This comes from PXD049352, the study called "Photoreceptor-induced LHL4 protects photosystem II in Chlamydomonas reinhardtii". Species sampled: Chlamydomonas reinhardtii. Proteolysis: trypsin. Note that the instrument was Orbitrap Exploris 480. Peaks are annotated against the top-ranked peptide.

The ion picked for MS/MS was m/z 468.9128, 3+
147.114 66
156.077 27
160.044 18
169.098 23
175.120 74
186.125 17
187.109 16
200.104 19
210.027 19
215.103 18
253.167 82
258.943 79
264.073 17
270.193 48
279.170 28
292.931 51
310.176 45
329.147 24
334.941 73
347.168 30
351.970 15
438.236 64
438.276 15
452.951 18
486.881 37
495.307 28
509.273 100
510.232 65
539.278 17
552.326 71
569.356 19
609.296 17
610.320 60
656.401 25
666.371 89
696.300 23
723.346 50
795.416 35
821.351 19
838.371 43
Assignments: y(1) = 147.114, PA internal = 169.098, b(3)-H2O++ = 175.120, AGA internal = 200.104, b(2)-NH3 = 253.167, b(2) = 270.193, y(2) = 310.176, y(4) = 438.236, b(5) = 495.307, y(5) = 509.273, b(12)-H2O++ = 539.278, b(6) = 552.326, y(6) = 610.320, b(7) = 666.371, b(8) = 795.416
Call: IRPAGGNETAGAYK
Reliability: 99%
Mods: none | Molecular formula: C60H97N19O20 | Precursor error: +0.6 ppm | Cleavages seen: 9 of 13 | Measured neutral mass: 1403.717 Da | Termini: one end was not made by the enzyme